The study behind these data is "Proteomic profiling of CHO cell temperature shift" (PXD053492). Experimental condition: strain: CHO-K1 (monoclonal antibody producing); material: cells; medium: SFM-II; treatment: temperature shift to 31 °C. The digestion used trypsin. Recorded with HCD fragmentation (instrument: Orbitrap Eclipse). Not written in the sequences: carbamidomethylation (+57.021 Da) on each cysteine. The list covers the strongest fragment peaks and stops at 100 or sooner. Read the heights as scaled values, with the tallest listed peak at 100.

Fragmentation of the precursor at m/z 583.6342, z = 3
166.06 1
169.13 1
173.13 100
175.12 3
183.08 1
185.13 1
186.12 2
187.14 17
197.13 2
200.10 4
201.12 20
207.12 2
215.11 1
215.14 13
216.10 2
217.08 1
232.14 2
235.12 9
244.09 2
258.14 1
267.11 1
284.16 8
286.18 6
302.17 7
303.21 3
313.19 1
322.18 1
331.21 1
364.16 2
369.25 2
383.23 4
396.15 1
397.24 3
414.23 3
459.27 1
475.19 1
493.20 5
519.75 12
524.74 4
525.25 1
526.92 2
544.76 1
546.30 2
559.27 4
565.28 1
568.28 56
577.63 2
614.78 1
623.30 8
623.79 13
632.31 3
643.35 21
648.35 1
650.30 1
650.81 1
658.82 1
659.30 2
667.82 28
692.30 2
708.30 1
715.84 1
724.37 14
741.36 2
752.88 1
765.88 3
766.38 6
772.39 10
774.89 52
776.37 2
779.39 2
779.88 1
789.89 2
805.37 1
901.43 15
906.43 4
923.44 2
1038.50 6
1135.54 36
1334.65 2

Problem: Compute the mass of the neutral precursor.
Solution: A neutral mass of 1747.881 Da follows from (m/z − 1.00728) × 3.

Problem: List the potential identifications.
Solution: SITLAQPHEEPSGAVGR [confident, 99%]

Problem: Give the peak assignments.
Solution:
175.12,y1 +R
232.14,y2 +G
331.21,y3 +V
459.27,y5 +GA
546.30,y6 +S
643.35,y7 +P
322.18,y7^2
772.39,y8 +E
901.43,y9 +E
1038.50,y10 +H
519.75,y10^2
1135.54,y11 +P
568.28,y11^2
632.31,y12^2 +Q
1334.65,y13 +A
667.82,y13^2
724.37,y14^2 +L
774.89,y15^2 +T
201.12,b2 +SI
302.17,b3 +T
215.11,y2-17
559.27,y11-18^2
623.30,y12-18^2
623.79,y12-17^2
658.82,y13-18^2
659.30,y13-17^2
715.84,y14-17^2
765.88,y15-18^2
766.38,y15-17^2
284.16,b3-18
397.24,b4-18
173.13,a2
577.63,parent-18^3
185.13,internal LA
187.14,internal IT-28
197.13,internal IT-18
200.10,internal AQ
207.12,internal PH-28
215.14,internal IT
216.10,internal SGA
235.12,internal PH
267.11,internal HE
286.18,internal TLA
313.19,internal LAQ
364.16,internal PHE
396.15,internal HEE
414.23,internal TLAQ
493.20,internal PHEE

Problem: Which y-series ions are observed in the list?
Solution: y1, y2, y3, y5, y6, y7, y8, y9, y10, y11, y12, y13, y14 and y15.

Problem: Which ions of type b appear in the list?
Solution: b2 and b3.